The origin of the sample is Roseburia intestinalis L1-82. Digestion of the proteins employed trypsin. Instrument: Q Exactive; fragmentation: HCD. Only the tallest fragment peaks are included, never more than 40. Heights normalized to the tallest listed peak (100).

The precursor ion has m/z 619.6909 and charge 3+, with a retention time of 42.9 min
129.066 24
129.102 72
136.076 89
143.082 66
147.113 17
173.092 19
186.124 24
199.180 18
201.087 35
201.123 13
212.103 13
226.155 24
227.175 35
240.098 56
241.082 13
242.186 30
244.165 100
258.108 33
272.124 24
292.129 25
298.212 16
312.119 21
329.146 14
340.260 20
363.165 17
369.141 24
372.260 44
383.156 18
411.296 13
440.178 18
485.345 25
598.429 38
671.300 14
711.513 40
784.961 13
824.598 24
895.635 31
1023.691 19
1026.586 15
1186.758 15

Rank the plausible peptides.
  AAEQEAAYQALLLLKPK [very high, 99%]

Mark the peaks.
147.113  y1
244.165  y2
372.260  y3
485.345  y4
598.429  y5
711.513  y6
824.598  y7
895.635  y8
1023.691  y9
1186.758  y10
143.082  b2
272.124  b3
671.300  b7
129.102  y1-H2O
226.155  y2-H2O
784.961  y14-NH3++
383.156  b4-NH3
173.092  int AE-CO
199.180  int LL-CO
201.087  int AE
227.175  int LL
240.098  int EQ-H2O
242.186  int LK
258.108  int EQ
292.129  int YQ
298.212  int ALL
329.146  int AEQ
340.260  int LLL
363.165  int AYQ
411.296  int ALLL
136.076  immonium Y